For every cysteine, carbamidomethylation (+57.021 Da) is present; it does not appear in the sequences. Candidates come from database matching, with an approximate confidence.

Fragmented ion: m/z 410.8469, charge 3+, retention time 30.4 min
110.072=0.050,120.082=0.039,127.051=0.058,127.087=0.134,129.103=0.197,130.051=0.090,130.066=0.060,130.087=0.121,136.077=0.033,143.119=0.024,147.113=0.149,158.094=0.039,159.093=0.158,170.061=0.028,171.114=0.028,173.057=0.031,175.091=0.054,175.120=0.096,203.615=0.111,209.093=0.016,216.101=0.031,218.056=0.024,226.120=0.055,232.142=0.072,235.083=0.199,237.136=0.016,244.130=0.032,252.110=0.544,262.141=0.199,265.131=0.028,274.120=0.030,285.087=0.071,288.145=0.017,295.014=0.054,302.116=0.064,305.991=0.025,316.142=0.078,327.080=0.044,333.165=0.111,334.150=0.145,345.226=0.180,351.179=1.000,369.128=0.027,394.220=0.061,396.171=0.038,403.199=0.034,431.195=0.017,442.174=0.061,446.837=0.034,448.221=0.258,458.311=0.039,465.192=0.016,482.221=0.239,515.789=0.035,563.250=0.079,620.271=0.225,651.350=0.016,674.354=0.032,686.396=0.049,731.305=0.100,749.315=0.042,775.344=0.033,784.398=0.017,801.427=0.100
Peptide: NHVMEGDWDK, probability 0.99
Precursor error: +4.3 ppm
Explained intensity: 67%
Order not shown by the fragments: N1-H2
Peak identities: 110.072 -> Imm-H, 129.103 -> y1-H2O, 130.087 -> y1-NH3, 147.113 -> y1, 159.093 -> Imm-W, 173.057 -> internal GD, 216.101 -> y3-NH3(2+), 235.083 -> b2-NH3, 237.136 -> internal HV, 244.130 -> y2-H2O, 252.110 -> b2, 262.141 -> y2, 274.120 -> internal DW-CO, 302.116 -> internal DW, 333.165 -> b3-H2O, 334.150 -> b3-NH3, 351.179 -> b3, 431.195 -> y3-NH3, 448.221 -> y3, 465.192 -> b4-NH3, 482.221 -> b4, 563.250 -> y4, 620.271 -> y5, 731.305 -> y6-H2O, 749.315 -> y6

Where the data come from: The biological source of the sample is Homo sapiens. Peptides were produced with trypsin as the protease. Fragmentation technique: HCD.